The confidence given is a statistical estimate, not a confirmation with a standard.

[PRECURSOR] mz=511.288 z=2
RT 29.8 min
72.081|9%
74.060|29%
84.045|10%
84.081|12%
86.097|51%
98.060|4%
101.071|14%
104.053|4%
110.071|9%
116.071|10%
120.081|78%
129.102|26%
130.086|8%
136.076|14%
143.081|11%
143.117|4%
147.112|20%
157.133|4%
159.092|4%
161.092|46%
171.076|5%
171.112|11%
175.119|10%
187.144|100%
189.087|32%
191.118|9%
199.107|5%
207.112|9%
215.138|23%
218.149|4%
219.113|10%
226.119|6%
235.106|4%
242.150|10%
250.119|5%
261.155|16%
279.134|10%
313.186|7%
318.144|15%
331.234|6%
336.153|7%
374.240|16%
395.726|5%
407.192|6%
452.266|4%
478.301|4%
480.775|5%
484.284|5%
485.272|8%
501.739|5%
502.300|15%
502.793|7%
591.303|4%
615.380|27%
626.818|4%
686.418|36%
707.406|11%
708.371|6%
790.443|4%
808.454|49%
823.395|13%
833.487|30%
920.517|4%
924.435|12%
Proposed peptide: TSFAIQLNK
Est. probability: 99%
Intensity explained: 59%
Protein's organism: Nezara viridula
Precursor neutral mass: 1020.561 Da
Termini: one end was not made by the enzyme
Assignments: [(120.081, "F immonium"), (86.097, "L/I immonium"), (161.092, "a2"), (686.418, "y6"), (189.087, "b2"), (833.487, "y7"), (74.060, "a1"), (615.380, "y5"), (129.102, "y1-H2O"), (147.112, "y1"), (374.240, "y3"), (261.155, "y2"), (502.300, "y4"), (318.144, "b3-H2O"), (101.071, "Q immonium"), (84.081, "K-NH3 immonium"), (84.045, "Q-NH3 immonium"), (242.150, "internal-IQ"), (219.113, "internal-FA"), (207.112, "internal-SF-CO"), (191.118, "internal-FA-CO"), (130.086, "y1-NH3"), (485.272, "y4-NH3"), (313.186, "internal-AIQ"), (336.153, "b3"), (407.192, "b4"), (484.284, "y4-H2O"), (171.076, "b2-H2O"), (920.517, "y8"), (235.106, "internal-SF")]

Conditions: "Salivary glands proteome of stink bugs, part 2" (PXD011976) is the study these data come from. Sample species: Nezara viridula. Experimental condition: material: salivary glands; sex and stage: mature female; extract: soluble protein extract, trypsin digest. Digestion: trypsin. Analysis was carried out on Q Exactive Plus.